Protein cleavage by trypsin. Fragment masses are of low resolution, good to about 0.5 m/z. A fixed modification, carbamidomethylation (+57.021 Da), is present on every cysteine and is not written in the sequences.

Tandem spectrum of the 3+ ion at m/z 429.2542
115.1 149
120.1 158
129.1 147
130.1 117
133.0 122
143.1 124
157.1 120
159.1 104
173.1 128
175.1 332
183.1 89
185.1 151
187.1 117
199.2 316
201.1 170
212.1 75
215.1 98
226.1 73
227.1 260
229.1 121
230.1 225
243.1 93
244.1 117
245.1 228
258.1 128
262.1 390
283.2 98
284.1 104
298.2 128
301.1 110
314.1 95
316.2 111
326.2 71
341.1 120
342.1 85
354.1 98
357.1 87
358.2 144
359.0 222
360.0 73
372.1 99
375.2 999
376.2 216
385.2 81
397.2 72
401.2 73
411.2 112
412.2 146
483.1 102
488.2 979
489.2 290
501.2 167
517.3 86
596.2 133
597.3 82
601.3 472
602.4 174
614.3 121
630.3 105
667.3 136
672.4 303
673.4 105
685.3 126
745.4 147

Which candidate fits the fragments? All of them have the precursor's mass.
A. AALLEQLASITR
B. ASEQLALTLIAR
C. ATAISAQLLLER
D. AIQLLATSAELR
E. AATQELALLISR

It's E: AATQELALLISR. Ion types: b and y; matched: 2 for A, 3 for B, 4 for C, 4 for D and 14 for E.

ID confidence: very high, 99%
Assigned peaks: 115.1 (a2); 143.1 (b2); 175.1 (y1); 226.1 (b3-H2O); 244.1 (b3); 245.1 (y2-NH3 or y4^2); 262.1 (y2); 354.1 (b4-H2O); 357.1 (y3-H2O); 358.2 (y3-NH3); 372.1 (b4); 375.2 (y3); 376.2 (y3 13C); 483.1 (b5-H2O); 488.2 (y4); 489.2 (y4 13C); 501.2 (b5); 596.2 (b6-H2O); 601.3 (y5); 602.4 (y5 13C); 614.3 (b6); 667.3 (b7-H2O); 672.4 (y6); 673.4 (y6 13C); 685.3 (b7)